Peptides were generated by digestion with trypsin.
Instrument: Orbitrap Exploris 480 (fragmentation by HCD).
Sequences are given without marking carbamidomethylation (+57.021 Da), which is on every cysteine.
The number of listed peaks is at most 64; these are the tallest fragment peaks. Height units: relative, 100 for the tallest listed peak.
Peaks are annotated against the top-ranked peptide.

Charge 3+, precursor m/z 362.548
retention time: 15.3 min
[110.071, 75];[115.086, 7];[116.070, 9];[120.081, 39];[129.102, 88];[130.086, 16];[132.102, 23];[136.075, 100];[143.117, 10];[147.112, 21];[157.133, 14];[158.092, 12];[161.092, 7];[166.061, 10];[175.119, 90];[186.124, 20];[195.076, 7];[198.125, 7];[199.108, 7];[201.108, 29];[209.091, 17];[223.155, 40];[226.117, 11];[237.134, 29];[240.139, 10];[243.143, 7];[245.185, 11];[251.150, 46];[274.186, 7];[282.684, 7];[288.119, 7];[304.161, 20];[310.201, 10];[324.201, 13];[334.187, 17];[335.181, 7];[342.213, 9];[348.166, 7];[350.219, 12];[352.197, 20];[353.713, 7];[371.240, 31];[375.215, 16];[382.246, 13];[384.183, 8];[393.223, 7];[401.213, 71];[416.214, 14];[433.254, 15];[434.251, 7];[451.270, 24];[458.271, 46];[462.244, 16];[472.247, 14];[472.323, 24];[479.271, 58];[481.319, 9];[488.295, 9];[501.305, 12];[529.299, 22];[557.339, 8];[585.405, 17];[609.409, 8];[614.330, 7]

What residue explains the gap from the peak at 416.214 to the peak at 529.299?
The gap is 113.085, which matches leucine or isoleucine (L/I), residue mass 113.084.

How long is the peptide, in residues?
10 amino acid residues.

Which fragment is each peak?
m/z 158.092: y1-NH3
m/z 175.119: y1
m/z 186.124: y3²⁺
m/z 274.186: y2
m/z 288.119: TGE internal
m/z 371.240: y3
m/z 416.214: b4
m/z 458.271: y4
m/z 479.271: y9²⁺
m/z 501.305: a5
m/z 529.299: b5
m/z 557.339: y5

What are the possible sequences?
KTGEIVSPVR (99%)

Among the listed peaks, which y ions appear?
y1, y2, y3, y4, y5 and y9.

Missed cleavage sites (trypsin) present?
1, located after K1.